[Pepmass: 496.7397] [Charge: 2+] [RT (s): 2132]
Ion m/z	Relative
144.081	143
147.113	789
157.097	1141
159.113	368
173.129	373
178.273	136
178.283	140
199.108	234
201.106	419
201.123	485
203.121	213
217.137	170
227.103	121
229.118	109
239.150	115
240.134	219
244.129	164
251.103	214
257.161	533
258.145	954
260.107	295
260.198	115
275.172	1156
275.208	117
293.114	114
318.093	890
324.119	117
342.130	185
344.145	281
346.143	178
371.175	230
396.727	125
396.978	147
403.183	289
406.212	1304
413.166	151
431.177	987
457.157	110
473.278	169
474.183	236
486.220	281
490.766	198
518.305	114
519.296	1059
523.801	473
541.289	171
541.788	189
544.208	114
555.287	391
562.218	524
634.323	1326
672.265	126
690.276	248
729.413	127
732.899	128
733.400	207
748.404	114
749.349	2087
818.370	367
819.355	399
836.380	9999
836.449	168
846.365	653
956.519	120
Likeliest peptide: [Carbamyl]-ISDDLMQK, probability 75%
Observed mass: 991.465 Da
Matched peaks: y7 (836.380); y6 (749.349); y5 (634.323); y3 (406.212); y2 (275.172); b1 (157.097); y4 (519.296); int. SDDL (431.177); y2-NH3 (258.145); int. SDD (318.093); y1 (147.113); b7 (846.365); y2-H2O (257.161); int. DL-CO (201.123); y7-NH3 (819.355); y7-H2O (818.370); int. MQ (260.107); int. DDL (344.145); b4 (474.183); b2 (244.129); int. DL (229.118)

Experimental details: The study's record names Homo sapiens and Mus musculus. Experimental condition: genotype: JMJD5 wild type. Cleaved with trypsin. Spectra were recorded on Orbitrap Fusion Lumos using HCD fragmentation.